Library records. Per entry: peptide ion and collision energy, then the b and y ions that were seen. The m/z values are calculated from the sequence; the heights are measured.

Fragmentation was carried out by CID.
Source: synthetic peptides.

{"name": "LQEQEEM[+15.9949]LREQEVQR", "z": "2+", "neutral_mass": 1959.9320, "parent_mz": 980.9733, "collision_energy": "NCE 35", "mz": [659.347,795.881,402.246,788.390,1559.701,1302.599,667.330,1786.828,944.491,602.809,1173.557,1057.575,829.888,780.354,1658.769,531.289,1204.610,757.336,860.402,1430.658,924.431,628.294,904.372,529.291,371.193,1333.653,731.851,303.178,499.251,1017.456,651.803], "intensity": [100,96,75,69,50,49,44,38,34,27,21,17,17,16,16,15,14,14,12,12,10,8,7,7,5,5,5,4,3,1,1], "label": ["y5","y12(2+)","y3","y6","b12","b10","y10(2+)","b14","y7","y9(2+)","b9","y8","b13(2+)","b12(2+)","b13","y4","y9","b6","y13(2+)","b11","y14(2+)","b5","b7","y8(2+)","b3","y10","y11(2+)","y2","b4","b8","b10(2+)"]}

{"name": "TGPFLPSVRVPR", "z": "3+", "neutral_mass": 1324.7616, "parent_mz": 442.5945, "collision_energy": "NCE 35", "mz": [584.353,405.751,535.827,462.293,612.864,357.224,613.334,516.282,159.076,403.198,256.129,371.240,175.119,272.172,478.272,576.332,527.341,527.806,626.410,313.708,186.124,264.174,799.435,713.442,700.366], "intensity": [100,62,47,36,19,18,18,14,14,5,4,2,1,1,1,1,1,1,1,1,1,1,1,1,1], "label": ["y10(2+)","y7(2+)","y9(2+)","y8(2+)","y11(2+)","y6(2+)","b6","b5","b2","b4","b3","y3","y1","y2","b9(2+)","b11(2+)","y4","b10(2+)","y5","y5(2+)","y3(2+)","y4(2+)","b8","y6","b7"]}

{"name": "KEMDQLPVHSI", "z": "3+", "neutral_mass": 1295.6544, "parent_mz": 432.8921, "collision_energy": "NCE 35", "mz": [552.314,373.181,632.271,276.661,745.355,316.639,333.203,665.398,583.287,455.261,421.707,389.185,397.232,504.212,356.193,539.771,219.134,520.266,471.242,132.102,258.145,228.134,195.096,252.610,908.484,793.457,941.476], "intensity": [100,57,49,46,15,10,4,3,2,2,2,2,2,1,1,1,1,1,1,1,1,1,1,1,1,1,1], "label": ["y5","b6(2+)","b5","y5(2+)","b6","b5(2+)","y6(2+)","y6","b10(2+)","y4","b7(2+)","b3","y7(2+)","b4","y3","b9(2+)","y2","y9(2+)","b8(2+)","y1","b2","y4(2+)","b3(2+)","b4(2+)","y8","y7","b8"]}

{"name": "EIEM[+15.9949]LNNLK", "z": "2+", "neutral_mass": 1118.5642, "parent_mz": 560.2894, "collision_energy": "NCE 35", "mz": [488.283,439.226,519.212,601.367,374.240,374.705,877.445,748.402,260.197,632.296,243.134,860.382,973.466,372.177,746.339,495.768,301.187,990.529], "intensity": [100,90,77,73,56,56,51,45,31,12,10,10,6,6,5,3,1,1], "label": ["y4","y7(2+)","b4","y5","y3","y6(2+)","y7","y6","y2","b5","b2","b7","b8","b3","b6","y8(2+)","y5(2+)","y8"]}

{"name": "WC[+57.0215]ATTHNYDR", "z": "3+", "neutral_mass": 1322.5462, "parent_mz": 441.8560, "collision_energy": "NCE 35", "mz": [489.225,569.241,436.179,567.252,453.209,453.707,347.117,352.659,379.158,175.119,575.225,403.183,290.146,227.108,418.154,284.130,704.311,805.359,757.309,620.250,517.711,519.202,906.406,871.352], "intensity": [100,55,34,26,26,26,21,13,11,9,8,6,6,4,3,2,2,1,1,1,1,1,1,1], "label": ["y8(2+)","y9(2+)","b7(2+)","y4","y3","y7(2+)","b2","y5(2+)","b6(2+)","y1","b9(2+)","y6(2+)","y2","y3(2+)","b3","y4(2+)","y5","y6","b6","b5","b8(2+)","b4","y7","b7"]}

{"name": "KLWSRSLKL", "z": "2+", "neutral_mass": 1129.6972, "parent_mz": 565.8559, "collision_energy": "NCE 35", "mz": [500.309,889.525,501.808,871.515,758.431,1002.609,436.261,445.266,703.446,260.197,242.186,428.266,460.313,671.399,379.719,373.281,616.414,999.610,336.203,515.298,258.152,352.227], "intensity": [100,32,29,26,18,15,15,10,10,7,5,3,3,3,2,2,2,2,1,1,1,1], "label": ["b8(2+)","y7","y8(2+)","b7","b6","y8","b7(2+)","y7(2+)","y6","y2","b2","b3","y4","b5","b6(2+)","y3","y5","b8","b5(2+)","b4","b4(2+)","y6(2+)"]}

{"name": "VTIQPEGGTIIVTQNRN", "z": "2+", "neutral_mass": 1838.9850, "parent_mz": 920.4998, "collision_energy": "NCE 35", "mz": [1398.734,632.311,699.870,731.379,844.464,763.900,1172.638,1208.688,1109.620,854.473,442.266,957.548,996.536,531.263,1115.617,820.442,1058.595,668.361,403.205,1301.681,883.452,870.966,1437.795,1526.792,1309.736,782.404,725.383,1551.838,651.344,289.162,539.319,314.207,586.823,1639.876,558.312,479.277], "intensity": [100,55,46,39,34,18,17,13,12,11,10,9,8,7,7,7,6,5,4,3,3,3,3,2,2,2,2,1,1,1,1,1,1,1,1,1], "label": ["y13","y5","y13(2+)","y6","y7","y14(2+)","y11","b12","b11","b16(2+)","b4","y8","b10","y4","y10","y15(2+)","y9","b6","y3","y12","b9","y16(2+)","b14","y14","b13","b8","b7","b15","y12(2+)","y2","b5","b3","y11(2+)","y15","y10(2+)","y8(2+)"]}

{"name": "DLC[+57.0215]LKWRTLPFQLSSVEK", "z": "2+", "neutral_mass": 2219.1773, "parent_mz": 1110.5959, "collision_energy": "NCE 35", "mz": [1053.082,1186.640,1034.552,1037.543,972.508,973.022,1073.556,996.540,1671.904,1590.864,1404.785,1558.820,549.288,1430.761,1248.683,859.983,662.372,389.149,816.407,916.525,836.456,1147.636,923.488,1283.693,462.256,937.499,502.233,574.322,1718.959,1758.936,1945.036,790.430,642.350,879.972,1845.968,779.914,375.224,630.328,1832.043,1992.073], "intensity": [100,88,80,43,42,42,19,18,16,16,15,14,13,13,12,11,11,9,9,9,8,8,8,7,7,7,6,6,5,5,4,4,4,4,3,3,2,2,2,1], "label": ["y17(2+)","b9","y9","b17(2+)","b7","b16(2+)","b8","y16(2+)","b13","y13","y12","b12","y5","b11","y11","y14(2+)","y6","b3","b6","y15(2+)","b13(2+)","y10","b15(2+)","b10","y4","y8","b4","y10(2+)","y14","b14","b16","y7","b10(2+)","b14(2+)","b15","b12(2+)","y3","b5","y15","y16"]}

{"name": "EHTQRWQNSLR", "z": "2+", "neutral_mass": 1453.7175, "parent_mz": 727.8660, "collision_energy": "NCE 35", "mz": [663.345,803.416,1280.613,617.337,652.316,594.815,489.278,267.109,544.291,584.268,1080.497,966.454,640.810,375.235,288.203,1167.529,838.395,419.701,959.517,540.752,368.156,483.731,496.215,1087.576,402.212,309.172,326.662,1188.623], "intensity": [100,13,8,5,5,3,3,3,3,3,3,3,2,2,2,1,1,1,1,1,1,1,1,1,1,1,1,1], "label": ["y10(2+)","y6","b10","y5","b5","y9(2+)","y4","b2","y8(2+)","b9(2+)","b8","b7","b10(2+)","y3","y2","b9","b6","b6(2+)","y7","b8(2+)","b3","b7(2+)","b4","y8","y6(2+)","y5(2+)","b5(2+)","y9"]}